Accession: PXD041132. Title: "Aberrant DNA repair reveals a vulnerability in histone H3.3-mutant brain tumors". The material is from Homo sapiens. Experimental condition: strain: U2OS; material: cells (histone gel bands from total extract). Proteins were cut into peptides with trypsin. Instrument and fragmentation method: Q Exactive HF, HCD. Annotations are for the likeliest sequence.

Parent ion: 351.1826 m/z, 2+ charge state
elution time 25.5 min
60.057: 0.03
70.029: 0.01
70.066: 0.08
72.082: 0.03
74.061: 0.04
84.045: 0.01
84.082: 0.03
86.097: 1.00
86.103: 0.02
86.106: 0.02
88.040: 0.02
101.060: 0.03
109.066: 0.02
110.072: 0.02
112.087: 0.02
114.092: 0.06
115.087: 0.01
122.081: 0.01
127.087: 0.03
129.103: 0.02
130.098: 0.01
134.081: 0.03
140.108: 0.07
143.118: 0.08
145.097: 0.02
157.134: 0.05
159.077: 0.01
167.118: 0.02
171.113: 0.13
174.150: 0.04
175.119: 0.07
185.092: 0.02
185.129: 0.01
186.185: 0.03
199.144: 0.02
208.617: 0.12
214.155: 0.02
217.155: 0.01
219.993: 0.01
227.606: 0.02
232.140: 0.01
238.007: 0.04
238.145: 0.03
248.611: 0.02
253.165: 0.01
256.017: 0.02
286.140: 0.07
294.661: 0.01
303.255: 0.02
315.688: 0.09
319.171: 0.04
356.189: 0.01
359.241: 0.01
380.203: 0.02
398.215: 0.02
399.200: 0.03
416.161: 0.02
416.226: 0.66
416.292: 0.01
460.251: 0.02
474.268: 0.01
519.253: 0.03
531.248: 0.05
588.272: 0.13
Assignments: y1 +R = 175.12 | y2 +G = 232.14 | y3 +S = 319.17 | y4 +P = 416.23 | y4 2+ = 208.62 | y5 +D = 531.25 | y6 +G = 588.27 | b2 +LG = 171.11 | b3 +D = 286.14 | y4-H2O = 398.22 | y4-NH3 = 399.20 | a2 = 143.12 | PS internal = 185.09 | imm(P) = 70.07 | imm(L/I) = 86.10 | imm(D) = 88.04 | imm(R-NH3) = 112.09
First choice: LGDPSGR
P(correct): 0.99
Other candidates: none found
PTMs: none
Chemical formula: C28H48N10O11
Monoisotopic mass: 700.3504 Da
Precursor error: +0.3 ppm
Matched intensity: 69%
Bond coverage: 6 of 6
Protein: Tyrosine--tRNA ligase, mitochondrial (YARS2, Q9Y2Z4)
Protein's organism: Homo sapiens
Stretches of unproven order: none